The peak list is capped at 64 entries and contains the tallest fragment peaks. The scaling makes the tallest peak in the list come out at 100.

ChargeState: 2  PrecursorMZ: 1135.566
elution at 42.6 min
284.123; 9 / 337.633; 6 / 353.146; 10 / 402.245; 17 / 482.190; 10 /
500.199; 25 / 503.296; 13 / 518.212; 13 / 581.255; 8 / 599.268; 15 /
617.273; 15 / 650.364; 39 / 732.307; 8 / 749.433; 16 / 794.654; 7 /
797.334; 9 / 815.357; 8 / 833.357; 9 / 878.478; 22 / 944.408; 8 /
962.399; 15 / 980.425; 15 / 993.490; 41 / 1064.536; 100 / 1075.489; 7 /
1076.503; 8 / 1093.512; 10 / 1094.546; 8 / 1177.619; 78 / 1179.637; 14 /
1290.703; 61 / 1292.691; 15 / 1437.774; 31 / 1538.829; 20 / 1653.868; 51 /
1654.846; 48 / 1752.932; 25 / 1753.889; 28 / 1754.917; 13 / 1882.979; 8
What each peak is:
* 402.245 = y4
* 503.296 = y5
* 650.364 = y6
* 749.433 = y7
* 878.478 = y8
* 993.490 = y9
* 1064.536 = y10
* 1177.619 = y11
* 1290.703 = y12
* 1437.774 = y13
* 1538.829 = y14
* 1653.868 = y15
* 1752.932 = y16
* 518.212 = b5
* 617.273 = b6
* 732.307 = b7
* 833.357 = b8
* 980.425 = b9
* 1093.512 = b10
* 284.123 = b3-18
* 500.199 = b5-18
* 599.268 = b6-18
* 815.357 = b8-18
* 962.399 = b9-18
* 1075.489 = b10-18
Peptide matches:
#1 EATSEVDTFLIADEVFTGLGR	near certain, 99%
Mods: none
Explained intensity: 77%
Bond coverage: 13 of 20
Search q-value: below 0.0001
Precursor neutral mass: 2269.117 Da
Stretches of unproven order: E1-E5, G18-R21

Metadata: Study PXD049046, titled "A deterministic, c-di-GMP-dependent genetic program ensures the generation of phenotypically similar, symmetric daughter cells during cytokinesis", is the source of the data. This one is from Myxococcus xanthus. Experimental condition: material: cells; treatment: biotin 100 µM and cephalexin 35 µg/ml; time: 4 h; medium: 1% CTT liquid medium; extract: streptavidin enrichment of biotinylated proteins, on-bead tryptic digest. Proteins were subjected to digestion with trypsin. The fragmentation method was HCD, and the measurements were made on Orbitrap Exploris 480.